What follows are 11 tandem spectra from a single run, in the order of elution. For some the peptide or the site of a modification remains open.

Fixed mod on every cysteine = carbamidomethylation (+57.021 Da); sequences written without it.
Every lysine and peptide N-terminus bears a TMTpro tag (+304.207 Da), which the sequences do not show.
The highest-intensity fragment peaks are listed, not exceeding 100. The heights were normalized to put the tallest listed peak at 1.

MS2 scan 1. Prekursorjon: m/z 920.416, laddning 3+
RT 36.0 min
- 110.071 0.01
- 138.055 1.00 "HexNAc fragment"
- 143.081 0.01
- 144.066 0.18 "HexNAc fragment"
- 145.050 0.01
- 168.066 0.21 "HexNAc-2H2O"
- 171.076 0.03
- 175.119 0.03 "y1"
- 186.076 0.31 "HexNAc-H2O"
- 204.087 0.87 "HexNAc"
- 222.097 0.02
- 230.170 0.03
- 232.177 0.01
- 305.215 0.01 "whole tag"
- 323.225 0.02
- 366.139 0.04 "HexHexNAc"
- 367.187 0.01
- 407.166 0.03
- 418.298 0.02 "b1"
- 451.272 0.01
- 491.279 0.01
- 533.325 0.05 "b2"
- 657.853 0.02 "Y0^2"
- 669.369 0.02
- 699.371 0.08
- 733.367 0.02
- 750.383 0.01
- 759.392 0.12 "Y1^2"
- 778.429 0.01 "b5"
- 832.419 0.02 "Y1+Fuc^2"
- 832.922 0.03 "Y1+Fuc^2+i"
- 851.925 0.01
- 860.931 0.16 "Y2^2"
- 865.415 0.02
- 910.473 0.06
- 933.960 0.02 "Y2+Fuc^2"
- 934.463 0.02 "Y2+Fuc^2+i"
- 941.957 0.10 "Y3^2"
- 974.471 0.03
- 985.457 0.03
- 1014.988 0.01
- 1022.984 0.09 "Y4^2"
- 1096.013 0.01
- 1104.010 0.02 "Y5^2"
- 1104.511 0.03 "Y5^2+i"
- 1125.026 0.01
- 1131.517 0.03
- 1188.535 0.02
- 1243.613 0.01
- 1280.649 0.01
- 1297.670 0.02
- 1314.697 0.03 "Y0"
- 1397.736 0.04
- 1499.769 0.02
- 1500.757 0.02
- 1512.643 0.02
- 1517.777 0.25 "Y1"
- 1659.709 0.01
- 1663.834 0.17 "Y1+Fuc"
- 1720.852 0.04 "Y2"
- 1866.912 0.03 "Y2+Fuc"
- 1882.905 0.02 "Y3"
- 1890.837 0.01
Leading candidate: LDGSTN[Glycan:HexNAc4Hex3Fuc1]FTR
Estimated confidence: 90%
Competing matches: n/a
Observed mass: 2758.226 Da

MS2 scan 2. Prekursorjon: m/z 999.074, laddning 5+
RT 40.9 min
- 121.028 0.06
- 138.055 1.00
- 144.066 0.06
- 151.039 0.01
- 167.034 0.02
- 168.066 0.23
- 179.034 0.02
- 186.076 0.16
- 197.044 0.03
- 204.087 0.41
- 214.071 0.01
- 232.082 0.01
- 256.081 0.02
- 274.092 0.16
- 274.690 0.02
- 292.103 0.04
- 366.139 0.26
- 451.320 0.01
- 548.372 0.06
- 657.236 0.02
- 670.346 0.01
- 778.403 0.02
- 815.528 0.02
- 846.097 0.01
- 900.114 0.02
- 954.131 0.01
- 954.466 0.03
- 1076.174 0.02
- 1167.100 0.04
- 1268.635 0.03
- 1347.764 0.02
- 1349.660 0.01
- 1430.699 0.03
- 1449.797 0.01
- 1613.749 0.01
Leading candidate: no confident match
Observed mass: 4990.334 Da

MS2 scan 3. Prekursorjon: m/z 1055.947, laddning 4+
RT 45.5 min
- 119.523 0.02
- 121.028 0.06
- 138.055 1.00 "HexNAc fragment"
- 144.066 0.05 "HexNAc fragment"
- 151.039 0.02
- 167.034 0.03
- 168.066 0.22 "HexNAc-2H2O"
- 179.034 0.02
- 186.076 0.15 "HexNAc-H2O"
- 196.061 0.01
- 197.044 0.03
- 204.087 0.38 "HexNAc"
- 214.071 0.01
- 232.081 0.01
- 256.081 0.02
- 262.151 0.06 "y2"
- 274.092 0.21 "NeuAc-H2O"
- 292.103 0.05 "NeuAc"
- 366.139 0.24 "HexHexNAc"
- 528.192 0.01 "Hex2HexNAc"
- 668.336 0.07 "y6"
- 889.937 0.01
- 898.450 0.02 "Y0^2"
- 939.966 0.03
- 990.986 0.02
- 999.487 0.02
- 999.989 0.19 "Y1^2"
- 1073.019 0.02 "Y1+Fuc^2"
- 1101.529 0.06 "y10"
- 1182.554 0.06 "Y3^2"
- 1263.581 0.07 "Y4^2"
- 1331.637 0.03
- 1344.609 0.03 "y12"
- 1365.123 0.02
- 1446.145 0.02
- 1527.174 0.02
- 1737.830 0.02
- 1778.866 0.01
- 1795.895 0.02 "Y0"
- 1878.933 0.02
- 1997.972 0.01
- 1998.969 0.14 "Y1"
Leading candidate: FEN[Glycan:HexNAc5Hex6Fuc1NeuAc1]QTGFPPPDSR
Estimated confidence: 90%
Competing matches: n/a
Observed mass: 4219.759 Da

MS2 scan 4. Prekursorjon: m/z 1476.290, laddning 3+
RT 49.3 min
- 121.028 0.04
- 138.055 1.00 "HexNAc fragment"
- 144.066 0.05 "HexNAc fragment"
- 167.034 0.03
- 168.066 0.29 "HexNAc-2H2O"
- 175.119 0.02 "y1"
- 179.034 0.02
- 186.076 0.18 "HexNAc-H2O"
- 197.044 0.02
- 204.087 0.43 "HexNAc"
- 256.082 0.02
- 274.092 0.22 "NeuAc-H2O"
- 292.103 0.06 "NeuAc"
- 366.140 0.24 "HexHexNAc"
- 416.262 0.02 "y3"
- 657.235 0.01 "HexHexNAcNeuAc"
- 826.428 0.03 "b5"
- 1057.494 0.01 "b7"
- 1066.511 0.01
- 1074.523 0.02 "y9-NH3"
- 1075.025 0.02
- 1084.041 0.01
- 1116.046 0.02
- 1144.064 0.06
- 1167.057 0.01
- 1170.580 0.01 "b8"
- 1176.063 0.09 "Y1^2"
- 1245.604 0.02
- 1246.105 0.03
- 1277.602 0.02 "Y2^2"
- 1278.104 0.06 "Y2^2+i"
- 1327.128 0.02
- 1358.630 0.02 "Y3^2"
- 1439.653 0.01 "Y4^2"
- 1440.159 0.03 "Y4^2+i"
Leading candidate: GTFTDCALAN[Glycan:HexNAc5Hex6NeuAc1]M[Oxidation]TEQIR
Estimated confidence: 90%
Competing matches: n/a
Observed mass: 4425.848 Da

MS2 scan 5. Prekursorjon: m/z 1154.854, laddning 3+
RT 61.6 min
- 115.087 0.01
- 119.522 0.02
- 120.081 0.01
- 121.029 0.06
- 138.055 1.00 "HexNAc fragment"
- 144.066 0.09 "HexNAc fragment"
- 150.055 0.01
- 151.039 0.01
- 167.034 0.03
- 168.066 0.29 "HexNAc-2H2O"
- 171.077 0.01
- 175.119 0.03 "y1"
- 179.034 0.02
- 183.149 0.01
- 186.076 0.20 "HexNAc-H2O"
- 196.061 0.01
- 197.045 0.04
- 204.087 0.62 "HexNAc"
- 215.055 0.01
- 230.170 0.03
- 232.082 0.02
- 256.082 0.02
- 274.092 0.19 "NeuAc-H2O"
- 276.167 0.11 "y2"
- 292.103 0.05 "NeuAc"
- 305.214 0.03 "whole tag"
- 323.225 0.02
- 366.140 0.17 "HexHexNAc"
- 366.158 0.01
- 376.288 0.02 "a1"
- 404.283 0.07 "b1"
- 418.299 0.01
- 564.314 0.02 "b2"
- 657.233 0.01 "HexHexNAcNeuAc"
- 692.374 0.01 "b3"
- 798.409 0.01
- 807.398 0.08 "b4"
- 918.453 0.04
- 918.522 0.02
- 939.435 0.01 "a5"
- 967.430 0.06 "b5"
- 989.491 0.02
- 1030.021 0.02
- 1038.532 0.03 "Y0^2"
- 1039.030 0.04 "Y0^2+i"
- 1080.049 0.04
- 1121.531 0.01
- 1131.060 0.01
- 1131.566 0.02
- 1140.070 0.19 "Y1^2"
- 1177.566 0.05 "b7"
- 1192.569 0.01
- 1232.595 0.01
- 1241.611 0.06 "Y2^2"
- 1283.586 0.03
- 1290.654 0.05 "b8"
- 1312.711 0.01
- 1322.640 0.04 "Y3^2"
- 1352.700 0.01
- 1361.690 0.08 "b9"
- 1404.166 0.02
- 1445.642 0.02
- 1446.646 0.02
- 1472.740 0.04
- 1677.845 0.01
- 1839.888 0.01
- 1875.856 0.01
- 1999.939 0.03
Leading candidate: VCQDCPLLAPLN[Glycan:HexNAc3Hex3NeuAc1]DTR
Estimated confidence: 90%
Competing matches: n/a
Observed mass: 3461.540 Da

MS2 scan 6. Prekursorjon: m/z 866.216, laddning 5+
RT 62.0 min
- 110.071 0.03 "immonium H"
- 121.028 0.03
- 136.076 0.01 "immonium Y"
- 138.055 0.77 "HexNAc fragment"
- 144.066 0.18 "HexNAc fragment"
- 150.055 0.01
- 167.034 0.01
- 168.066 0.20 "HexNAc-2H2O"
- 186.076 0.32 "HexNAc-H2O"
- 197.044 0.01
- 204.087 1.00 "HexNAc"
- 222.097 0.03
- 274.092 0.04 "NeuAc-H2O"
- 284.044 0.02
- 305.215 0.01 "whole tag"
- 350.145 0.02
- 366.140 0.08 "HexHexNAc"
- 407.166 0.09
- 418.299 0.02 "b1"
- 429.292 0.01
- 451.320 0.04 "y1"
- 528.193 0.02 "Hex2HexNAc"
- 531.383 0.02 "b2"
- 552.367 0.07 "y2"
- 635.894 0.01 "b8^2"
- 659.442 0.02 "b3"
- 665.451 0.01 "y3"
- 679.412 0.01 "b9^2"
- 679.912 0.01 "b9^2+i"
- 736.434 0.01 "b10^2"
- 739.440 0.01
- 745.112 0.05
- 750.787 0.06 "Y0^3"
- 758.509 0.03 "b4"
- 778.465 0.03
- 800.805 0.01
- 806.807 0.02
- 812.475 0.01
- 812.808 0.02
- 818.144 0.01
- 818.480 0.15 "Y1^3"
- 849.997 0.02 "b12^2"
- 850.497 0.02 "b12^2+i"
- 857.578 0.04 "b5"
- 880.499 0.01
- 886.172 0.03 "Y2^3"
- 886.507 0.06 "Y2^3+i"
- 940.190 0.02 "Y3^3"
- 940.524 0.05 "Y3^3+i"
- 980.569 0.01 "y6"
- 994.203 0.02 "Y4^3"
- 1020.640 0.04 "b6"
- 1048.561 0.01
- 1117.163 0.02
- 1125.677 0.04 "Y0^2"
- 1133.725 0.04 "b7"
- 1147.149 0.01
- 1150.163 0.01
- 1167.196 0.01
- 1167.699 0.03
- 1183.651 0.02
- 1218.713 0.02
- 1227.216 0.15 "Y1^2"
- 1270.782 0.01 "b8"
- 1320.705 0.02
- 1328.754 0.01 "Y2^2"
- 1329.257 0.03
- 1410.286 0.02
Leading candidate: LLQVVYLHSNNITK plus an N-glycan near 2076 Da; its composition is open, taking the precursor as the M+1 isotope peak
Estimated confidence: 90%
Competing matches: n/a
Observed mass: 4326.044 Da

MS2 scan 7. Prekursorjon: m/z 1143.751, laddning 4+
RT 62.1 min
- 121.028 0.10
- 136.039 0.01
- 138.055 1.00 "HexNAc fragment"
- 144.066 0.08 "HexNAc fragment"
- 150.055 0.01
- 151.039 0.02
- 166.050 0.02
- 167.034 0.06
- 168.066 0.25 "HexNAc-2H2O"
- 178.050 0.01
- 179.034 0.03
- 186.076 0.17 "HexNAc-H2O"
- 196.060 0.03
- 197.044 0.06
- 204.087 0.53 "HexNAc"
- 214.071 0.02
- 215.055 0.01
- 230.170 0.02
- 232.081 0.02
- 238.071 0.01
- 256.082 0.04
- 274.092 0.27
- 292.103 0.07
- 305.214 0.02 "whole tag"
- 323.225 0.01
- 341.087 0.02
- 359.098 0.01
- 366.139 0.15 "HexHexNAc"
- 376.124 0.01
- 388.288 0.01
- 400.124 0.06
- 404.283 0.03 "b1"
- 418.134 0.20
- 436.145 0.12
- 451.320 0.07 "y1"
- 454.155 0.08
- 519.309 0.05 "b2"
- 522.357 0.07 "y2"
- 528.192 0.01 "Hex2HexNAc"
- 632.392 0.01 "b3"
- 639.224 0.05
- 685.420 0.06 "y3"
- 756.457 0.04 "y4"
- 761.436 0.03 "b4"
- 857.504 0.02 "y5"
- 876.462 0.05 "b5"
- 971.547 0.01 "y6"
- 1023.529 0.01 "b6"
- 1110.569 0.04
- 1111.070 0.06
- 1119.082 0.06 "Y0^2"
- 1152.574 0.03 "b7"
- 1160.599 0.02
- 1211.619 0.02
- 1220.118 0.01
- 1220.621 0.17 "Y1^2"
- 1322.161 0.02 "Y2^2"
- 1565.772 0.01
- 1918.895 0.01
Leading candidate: VDLEDFENNTAYAK carrying about 2335 Da of N-glycan of unsettled composition
Estimated confidence: 90%
Competing matches: n/a
Observed mass: 4570.975 Da

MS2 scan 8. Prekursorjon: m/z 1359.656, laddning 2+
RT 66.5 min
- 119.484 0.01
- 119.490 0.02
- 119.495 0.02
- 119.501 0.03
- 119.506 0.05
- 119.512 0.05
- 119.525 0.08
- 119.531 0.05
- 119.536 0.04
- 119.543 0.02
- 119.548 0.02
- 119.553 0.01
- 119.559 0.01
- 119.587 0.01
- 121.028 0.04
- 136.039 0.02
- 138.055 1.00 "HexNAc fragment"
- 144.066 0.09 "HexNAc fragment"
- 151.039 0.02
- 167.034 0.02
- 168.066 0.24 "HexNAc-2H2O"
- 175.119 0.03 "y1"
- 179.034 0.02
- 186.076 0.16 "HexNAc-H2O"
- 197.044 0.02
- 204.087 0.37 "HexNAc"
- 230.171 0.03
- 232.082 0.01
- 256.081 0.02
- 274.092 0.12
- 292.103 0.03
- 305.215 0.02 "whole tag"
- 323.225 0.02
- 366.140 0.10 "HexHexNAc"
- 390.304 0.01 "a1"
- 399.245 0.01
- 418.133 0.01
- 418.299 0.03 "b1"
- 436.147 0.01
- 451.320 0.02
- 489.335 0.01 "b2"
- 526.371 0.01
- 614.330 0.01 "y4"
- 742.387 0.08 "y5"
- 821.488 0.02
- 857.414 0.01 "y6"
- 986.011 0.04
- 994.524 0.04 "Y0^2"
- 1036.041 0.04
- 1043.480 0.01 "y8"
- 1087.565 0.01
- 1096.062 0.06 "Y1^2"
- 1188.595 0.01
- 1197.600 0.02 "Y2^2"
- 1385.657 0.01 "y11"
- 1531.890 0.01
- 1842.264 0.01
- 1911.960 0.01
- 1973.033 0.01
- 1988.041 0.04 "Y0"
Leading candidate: LANLTQGEDQYYLR, glycosylated (about 730 Da of glycan, composition uncertain)
Estimated confidence: 90%
Competing matches: n/a
Observed mass: 2717.297 Da

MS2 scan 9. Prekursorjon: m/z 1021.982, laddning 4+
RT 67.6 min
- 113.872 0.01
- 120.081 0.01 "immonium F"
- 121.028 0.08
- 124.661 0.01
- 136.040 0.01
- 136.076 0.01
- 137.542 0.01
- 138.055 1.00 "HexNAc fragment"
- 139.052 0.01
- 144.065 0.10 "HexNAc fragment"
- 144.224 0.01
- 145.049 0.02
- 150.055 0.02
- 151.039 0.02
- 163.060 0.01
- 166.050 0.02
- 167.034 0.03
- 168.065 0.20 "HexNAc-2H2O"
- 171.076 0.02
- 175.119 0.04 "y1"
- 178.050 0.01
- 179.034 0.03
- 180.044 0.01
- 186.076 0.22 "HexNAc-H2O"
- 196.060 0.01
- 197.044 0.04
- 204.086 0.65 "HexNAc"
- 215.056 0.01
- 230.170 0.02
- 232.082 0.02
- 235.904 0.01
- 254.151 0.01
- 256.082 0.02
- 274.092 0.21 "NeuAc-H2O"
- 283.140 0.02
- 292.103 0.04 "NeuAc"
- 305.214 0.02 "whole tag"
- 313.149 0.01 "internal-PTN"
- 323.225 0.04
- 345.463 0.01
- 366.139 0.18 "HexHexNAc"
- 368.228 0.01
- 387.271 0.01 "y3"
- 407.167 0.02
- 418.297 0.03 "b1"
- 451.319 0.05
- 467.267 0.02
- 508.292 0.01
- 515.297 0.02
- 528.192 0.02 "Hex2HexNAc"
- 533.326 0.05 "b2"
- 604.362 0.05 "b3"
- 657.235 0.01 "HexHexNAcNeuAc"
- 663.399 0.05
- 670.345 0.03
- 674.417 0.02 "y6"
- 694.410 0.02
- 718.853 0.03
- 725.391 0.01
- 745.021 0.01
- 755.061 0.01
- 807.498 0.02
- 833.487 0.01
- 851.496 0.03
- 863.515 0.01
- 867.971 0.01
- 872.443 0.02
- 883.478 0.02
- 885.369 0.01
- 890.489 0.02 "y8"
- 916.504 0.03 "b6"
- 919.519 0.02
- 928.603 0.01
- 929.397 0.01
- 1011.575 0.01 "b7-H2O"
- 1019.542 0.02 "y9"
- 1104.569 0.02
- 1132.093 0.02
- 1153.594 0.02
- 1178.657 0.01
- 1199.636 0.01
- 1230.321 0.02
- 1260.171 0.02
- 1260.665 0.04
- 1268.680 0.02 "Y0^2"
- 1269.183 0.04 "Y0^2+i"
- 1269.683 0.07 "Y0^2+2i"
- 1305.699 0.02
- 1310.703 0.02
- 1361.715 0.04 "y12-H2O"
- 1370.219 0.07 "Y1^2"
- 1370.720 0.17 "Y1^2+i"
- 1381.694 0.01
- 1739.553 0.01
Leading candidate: LDAPTNLQFVN[Glycan:HexNAc3Hex4NeuAc1]ETDSTVLVR
Estimated confidence: 90%
Competing matches: n/a
Observed mass: 4083.899 Da

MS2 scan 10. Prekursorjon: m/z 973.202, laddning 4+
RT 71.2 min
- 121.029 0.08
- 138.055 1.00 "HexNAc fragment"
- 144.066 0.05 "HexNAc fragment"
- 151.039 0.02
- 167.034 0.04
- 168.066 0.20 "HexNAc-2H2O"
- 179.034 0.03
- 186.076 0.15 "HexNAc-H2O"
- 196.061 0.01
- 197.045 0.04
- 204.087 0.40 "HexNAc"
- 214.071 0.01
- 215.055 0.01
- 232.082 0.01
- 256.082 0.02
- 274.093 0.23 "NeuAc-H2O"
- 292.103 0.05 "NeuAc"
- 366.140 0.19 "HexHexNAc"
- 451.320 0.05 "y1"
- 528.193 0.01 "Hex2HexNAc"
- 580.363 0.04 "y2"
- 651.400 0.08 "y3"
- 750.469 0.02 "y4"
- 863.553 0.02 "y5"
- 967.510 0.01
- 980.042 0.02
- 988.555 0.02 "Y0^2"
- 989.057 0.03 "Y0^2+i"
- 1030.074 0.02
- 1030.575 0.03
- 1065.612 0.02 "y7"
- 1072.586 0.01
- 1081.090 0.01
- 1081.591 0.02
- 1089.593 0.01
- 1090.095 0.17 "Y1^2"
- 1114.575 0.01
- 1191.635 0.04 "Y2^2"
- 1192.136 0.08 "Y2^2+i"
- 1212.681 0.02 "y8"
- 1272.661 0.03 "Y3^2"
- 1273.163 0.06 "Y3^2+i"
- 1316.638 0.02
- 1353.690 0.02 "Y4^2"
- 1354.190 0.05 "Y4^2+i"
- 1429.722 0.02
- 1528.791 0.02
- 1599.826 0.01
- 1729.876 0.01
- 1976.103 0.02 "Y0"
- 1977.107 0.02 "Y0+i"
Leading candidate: N[Glycan:HexNAc4Hex5NeuAc1]MTLFSDLVAEK
Estimated confidence: 90%
Competing matches: n/a
Observed mass: 3888.779 Da

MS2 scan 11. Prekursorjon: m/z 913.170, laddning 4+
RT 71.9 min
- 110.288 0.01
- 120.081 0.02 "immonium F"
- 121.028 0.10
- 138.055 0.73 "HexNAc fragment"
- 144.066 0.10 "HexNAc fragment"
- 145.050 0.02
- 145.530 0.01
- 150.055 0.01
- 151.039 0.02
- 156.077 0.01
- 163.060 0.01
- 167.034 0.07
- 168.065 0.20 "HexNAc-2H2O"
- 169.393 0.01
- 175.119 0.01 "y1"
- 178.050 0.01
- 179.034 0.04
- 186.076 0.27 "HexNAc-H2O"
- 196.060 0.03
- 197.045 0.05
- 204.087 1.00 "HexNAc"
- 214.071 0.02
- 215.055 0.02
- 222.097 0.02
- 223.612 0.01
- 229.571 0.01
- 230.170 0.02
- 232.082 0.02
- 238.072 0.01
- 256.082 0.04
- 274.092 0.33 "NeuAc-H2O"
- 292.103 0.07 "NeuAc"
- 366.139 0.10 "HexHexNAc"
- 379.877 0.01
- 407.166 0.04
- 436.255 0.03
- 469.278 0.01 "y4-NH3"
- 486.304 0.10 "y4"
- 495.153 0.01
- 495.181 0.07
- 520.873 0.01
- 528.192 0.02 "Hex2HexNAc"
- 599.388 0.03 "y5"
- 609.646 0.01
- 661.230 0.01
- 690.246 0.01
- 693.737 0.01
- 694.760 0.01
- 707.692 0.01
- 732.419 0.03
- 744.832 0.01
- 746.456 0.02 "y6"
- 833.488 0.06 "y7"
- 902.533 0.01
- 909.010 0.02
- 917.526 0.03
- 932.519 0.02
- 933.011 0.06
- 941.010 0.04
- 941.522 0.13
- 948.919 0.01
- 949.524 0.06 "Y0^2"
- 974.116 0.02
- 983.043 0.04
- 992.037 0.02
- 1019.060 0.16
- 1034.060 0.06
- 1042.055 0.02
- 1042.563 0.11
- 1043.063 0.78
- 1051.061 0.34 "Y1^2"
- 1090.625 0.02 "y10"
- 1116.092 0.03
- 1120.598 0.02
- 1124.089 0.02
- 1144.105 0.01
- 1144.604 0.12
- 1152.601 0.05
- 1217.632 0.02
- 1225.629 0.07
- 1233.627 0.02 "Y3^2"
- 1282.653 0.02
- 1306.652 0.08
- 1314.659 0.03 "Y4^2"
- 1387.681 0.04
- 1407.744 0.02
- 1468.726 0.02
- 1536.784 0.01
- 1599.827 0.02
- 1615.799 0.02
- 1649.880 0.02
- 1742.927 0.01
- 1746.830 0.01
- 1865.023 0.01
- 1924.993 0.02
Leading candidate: M[Oxidation]IENGSLSFLPTLR plus an N-glycan near 1752 Da; its composition is open
Estimated confidence: 90%
Competing matches: n/a
Observed mass: 3648.651 Da

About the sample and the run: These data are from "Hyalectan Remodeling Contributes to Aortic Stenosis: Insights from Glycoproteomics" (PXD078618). Species sampled: Homo sapiens. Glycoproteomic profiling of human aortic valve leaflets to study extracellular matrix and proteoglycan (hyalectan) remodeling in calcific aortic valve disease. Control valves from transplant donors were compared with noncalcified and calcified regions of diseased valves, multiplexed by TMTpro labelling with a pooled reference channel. Guanidine HCl extracts of valve leaflets; reduction, alkylation, trypsin/LysC digestion, C18 cleanup, TMTpro 16plex labelling, HILIC-Z glycopeptide enrichment into 16 fractions; nanoLC C18 on Orbitrap Ascend with HCD-alt-EThcD. Recorded for this sample: material: aortic valve leaflet; extract: guanidine HCl extract, glycopeptide enriched (HILIC-Z); multiplexed groups: control valve, noncalcified and calcified regions of diseased valve, pooled reference. The digestion used trypsin. Acquired on Orbitrap Ascend with HCD.